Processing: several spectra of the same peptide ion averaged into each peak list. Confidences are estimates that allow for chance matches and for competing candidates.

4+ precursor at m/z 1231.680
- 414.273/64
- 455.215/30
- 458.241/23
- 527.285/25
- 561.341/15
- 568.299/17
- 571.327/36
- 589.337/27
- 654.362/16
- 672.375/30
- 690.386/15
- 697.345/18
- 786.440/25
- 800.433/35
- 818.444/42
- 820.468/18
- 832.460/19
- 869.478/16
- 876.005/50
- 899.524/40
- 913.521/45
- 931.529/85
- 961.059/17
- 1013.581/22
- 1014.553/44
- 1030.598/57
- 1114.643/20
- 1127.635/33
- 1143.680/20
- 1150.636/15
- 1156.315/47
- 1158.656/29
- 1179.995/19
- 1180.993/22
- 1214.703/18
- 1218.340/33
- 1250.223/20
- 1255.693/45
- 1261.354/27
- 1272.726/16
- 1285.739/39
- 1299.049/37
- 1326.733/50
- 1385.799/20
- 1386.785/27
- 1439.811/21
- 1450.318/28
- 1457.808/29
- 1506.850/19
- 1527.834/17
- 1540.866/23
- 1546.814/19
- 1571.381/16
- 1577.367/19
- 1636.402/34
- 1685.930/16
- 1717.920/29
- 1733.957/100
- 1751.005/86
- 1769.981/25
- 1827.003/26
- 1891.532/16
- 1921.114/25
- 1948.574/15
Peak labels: y4 at 414.273, y7 at 786.440, y8 at 899.524, y9 at 1014.553, y10 at 1127.635, y11 at 1255.693, y12 at 1326.733, y13 at 1439.811, y14 at 1540.866, y16 at 1751.005, y16^2+ at 876.005, y18 at 1921.114, y18^2+ at 961.059, y21^2+ at 1114.643, y23^2+ at 1214.703, y24^2+ at 1250.223, y25^2+ at 1285.739, y27^2+ at 1385.799, y28^2+ at 1450.318, y29^2+ at 1506.850, y30^2+ at 1571.381, y33^2+ at 1733.957, y33^3+ at 1156.315, y34^3+ at 1179.995, b6 at 589.337, b7 at 690.386, b8 at 818.444, b9 at 931.529, b10 at 1030.598, b11 at 1143.680, b12 at 1272.726, b14 at 1457.808, b5-18 at 458.241, b6-18 at 571.327, b7-18 at 672.375, b8-18 at 800.433, b9-18 at 913.521, b10-17 at 1013.581, a6 at 561.341, int. PVEE at 455.215, int. PVEEI at 568.299, int. PVEEIE at 697.345
Candidate sequences:
  VAFGTLTQLVLENAPVEEIETVAALSHAVGLPITLAQLDIKEDVPAK 99%
Modified residues: none | Calculated mass: 4922.6896 Da | Share of listed intensity explained: 74% | Bonds covered: 28 of 46 | Source protein: Glycerol dehydrogenase (gldA, P0A9S5) | Taxon: Escherichia coli

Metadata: The sample was taken from Escherichia coli. Fragmentation = HCD.